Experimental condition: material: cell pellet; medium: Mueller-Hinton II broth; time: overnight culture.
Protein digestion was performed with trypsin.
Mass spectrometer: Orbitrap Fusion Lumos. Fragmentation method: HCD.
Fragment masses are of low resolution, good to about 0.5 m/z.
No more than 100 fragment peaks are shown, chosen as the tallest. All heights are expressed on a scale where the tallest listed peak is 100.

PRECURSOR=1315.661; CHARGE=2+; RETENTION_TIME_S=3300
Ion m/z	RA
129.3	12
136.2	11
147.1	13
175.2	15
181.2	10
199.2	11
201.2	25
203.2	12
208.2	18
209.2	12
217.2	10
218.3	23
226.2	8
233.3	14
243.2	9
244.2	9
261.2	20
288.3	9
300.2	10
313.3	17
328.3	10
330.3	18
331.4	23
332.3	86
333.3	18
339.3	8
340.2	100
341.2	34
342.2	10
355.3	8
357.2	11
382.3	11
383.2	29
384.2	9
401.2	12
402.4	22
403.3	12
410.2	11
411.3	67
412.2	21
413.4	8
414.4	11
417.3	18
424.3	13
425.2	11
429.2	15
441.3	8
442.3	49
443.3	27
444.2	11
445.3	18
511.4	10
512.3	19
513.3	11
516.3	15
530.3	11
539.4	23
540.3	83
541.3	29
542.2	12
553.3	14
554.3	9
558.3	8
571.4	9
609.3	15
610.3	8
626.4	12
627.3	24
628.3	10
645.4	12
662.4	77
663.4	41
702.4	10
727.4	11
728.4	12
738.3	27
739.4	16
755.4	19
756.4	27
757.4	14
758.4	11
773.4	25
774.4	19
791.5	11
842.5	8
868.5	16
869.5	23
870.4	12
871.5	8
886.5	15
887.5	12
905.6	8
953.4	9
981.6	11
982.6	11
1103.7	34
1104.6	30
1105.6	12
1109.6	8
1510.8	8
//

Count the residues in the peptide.
It contains 24 residues.

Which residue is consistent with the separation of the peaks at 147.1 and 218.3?
With a residue mass of 71.0, alanine (A) matches the gap of 71.2.

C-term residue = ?
Lysine (K).

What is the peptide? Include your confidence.
QPMAESELLQGTLEPTNEPYAIAK
Reliability: confident, 99%

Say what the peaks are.
147.1: y1, 218.3: y2, 331.4: y3, 402.4: y4, 662.4: y6, 791.5: y7, 905.6: y8, 1103.7: y10, 226.2: b2, 357.2: b3, 773.4: b7, 886.5: b8, 201.2: y2-NH3, 313.3: y3-H2O, 208.2: b2-H2O, 339.3: b3-H2O, 340.2: b3-NH3, 410.2: b4-H2O, 411.3: b4-NH3, 539.4: b5-H2O, 540.3: b5-NH3, 626.4: b6-H2O, 627.3: b6-NH3, 755.4: b7-H2O, 756.4: b7-NH3, 868.5: b8-H2O, 869.5: b8-NH3, 981.6: b9-H2O, 982.6: b9-NH3, 1109.6: b10-H2O, 1510.8: b14-NH3, 136.2: Imm-Y, 412.2: b4-NH3 isotope, 541.3: b5-NH3 isotope, 628.3: b6-NH3 isotope, 663.4: y6 isotope, 757.4: b7-NH3 isotope, 870.4: b8-NH3 isotope, 1104.6: y10 isotope

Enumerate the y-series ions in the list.
y1, y2, y3, y4, y6, y7, y8 and y10.